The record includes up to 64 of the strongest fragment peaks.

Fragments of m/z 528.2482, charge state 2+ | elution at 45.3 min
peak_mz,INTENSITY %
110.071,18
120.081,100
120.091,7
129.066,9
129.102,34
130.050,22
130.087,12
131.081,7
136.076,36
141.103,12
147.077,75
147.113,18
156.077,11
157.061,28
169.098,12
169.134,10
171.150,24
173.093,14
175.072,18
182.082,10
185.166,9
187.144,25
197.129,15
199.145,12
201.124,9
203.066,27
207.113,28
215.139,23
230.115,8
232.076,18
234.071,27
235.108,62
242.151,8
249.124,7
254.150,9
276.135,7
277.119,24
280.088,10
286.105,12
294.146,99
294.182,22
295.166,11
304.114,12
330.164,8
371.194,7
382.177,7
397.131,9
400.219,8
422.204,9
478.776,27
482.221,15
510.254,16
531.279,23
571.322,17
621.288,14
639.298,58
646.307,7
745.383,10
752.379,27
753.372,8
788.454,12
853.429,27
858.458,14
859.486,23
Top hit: SDTIESEFK (almost certain)
PTMs: none | Explained intensity: 31% | Bond coverage: 6 of 8 | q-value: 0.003 | Measured neutral mass: 1054.482 Da | Residues the ladder does not order: S1-D2, S6-E7
Marked peaks: 120.08 imm F | 129.10 y1-H2O | 130.09 y1-NH3 | 147.11 y1 | 175.07 a2 | 203.07 b2 | 286.11 b3-H2O | 294.18 y2 | 304.11 b3 | 330.16 internal-DTI | 510.25 y4 | 621.29 y5-H2O | 639.30 y5 | 752.38 y6 | 853.43 y7

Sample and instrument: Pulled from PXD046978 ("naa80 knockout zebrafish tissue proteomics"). The biological source of the sample is Danio rerio. Conditions of this sample: material: gut; genotype: wild type. Protein digestion was performed with trypsin. Mass spectrometer: Orbitrap Exploris 480. Fragmentation method: HCD.